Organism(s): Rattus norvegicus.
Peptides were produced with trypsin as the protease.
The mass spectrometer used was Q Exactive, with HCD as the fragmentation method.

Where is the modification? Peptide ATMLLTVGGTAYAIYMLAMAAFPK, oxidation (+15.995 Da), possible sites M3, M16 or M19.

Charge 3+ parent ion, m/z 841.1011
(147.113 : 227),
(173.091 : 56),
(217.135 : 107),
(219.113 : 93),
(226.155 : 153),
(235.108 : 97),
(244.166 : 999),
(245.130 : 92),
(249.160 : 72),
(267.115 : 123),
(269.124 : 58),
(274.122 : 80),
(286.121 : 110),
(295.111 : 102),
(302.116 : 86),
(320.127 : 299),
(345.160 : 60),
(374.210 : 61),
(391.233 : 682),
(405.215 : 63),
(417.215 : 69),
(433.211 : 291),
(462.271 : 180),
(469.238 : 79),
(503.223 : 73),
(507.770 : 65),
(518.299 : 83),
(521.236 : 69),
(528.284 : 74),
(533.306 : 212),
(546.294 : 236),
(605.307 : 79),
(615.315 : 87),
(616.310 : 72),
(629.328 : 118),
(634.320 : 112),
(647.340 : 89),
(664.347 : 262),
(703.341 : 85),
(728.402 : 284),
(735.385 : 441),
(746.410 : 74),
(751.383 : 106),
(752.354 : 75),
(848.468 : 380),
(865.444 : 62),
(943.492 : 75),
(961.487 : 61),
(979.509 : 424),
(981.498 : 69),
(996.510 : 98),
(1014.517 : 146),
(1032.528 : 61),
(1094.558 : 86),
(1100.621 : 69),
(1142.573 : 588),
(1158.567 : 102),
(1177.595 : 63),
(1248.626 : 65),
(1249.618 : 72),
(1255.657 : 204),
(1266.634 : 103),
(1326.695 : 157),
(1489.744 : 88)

The peptide is ATM(+15.99)LLTVGGTAYAIYMLAMAAFPK, with the modification on M3. The site that agrees with b3 at 320.127, y9 at 979.509 and y10 at 1142.573 is M3 and not M16. Fits M3, not M19: y7 at 735.385, y9 at 979.509 and y10 at 1142.573.

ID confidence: firm
Fragment assignments: {"147.113": "y1 +K", "244.166": "y2 +P", "391.233": "y3 +F", "462.271": "y4 +A", "533.306": "y5 +A", "664.347": "y6 +M", "735.385": "y7 +A", "848.468": "y8 +L", "979.509": "y9 +M", "1142.573": "y10 +Y", "1255.657": "y11 +I", "1326.695": "y12 +A", "1489.744": "y13 +Y", "173.091": "b2 +AT", "320.127": "b3 +M(+15.99)", "433.211": "b4 +L", "546.294": "b5 +L", "647.340": "b6 +T", "746.410": "b7 +V", "1032.528": "b11", "1266.634": "b13 +YA", "226.155": "y2-H2O", "374.210": "y3-NH3", "302.116": "b3-H2O", "528.284": "b5-H2O", "629.328": "b6-H2O", "728.402": "b7-H2O", "943.492": "b10-H2O", "1014.517": "b11-H2O", "1177.595": "b12-H2O", "1248.626": "b13-H2O", "405.215": "a4", "518.299": "a5", "217.135": "internal-ML-CO", "219.113": "internal-AF", "235.108": "internal-AY", "245.130": "internal-ML", "267.115": "internal-YM-CO", "274.122": "internal-AMA", "295.111": "internal-YM", "345.160": "internal-AMAA"}